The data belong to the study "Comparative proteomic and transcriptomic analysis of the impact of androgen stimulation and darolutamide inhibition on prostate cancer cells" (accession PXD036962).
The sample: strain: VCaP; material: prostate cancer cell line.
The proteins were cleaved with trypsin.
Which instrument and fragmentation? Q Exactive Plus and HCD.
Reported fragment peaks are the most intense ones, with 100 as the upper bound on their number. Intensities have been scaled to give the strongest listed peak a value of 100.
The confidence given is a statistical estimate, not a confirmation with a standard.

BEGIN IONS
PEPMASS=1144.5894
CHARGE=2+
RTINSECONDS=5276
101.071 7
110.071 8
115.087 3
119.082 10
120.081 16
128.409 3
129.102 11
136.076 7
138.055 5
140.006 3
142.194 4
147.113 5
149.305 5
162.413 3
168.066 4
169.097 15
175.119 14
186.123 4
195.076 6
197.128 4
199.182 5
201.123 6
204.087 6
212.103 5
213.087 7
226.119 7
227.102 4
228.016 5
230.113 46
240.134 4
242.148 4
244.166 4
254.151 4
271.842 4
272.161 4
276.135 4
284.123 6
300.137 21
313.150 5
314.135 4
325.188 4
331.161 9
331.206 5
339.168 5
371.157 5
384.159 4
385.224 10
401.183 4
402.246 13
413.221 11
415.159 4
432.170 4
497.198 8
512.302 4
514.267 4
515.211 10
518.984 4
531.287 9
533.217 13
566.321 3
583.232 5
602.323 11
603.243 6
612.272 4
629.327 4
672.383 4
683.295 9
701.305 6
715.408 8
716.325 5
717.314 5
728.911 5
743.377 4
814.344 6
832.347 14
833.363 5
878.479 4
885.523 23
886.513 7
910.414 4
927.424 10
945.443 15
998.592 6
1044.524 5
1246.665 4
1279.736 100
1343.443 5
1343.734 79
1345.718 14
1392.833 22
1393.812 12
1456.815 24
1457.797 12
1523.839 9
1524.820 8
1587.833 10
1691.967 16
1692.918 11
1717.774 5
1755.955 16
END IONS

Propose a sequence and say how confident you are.
  TQTSDPAMLPTM(ox)IGLLAEAGVR | 0.99

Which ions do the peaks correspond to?
immonium Q: 101.07
PA internal: 169.10
y1: 175.12
b2-H2O: 212.10
b2-NH3: 213.09
b2: 230.11
DPA internal: 284.12
PAM internal: 300.14
b3-H2O: 313.15
b3-NH3: 314.14
b3: 331.16
y3: 331.21
SDPA internal: 371.16
y4-NH3: 385.22
y4: 402.25
PAML internal: 413.22
QTSD internal: 432.17
y5-NH3: 514.27
b5-H2O: 515.21
y5: 531.29
b5: 533.22
y6: 602.32
b6-H2O: 612.27
PTM(ox)IGL internal: 629.33
y13 2+: 672.38
b7-H2O: 683.30
b7: 701.31
y7: 715.41
y14 2+: 728.91
b8-H2O: 814.34
b8: 832.35
y17 2+: 878.48
y9: 885.52
b9-H2O: 927.42
b9: 945.44
y10: 998.59
y12: 1246.67
y13-CH4SO: 1279.74
y13: 1343.73
y14: 1456.82
y15: 1587.83
y17: 1755.96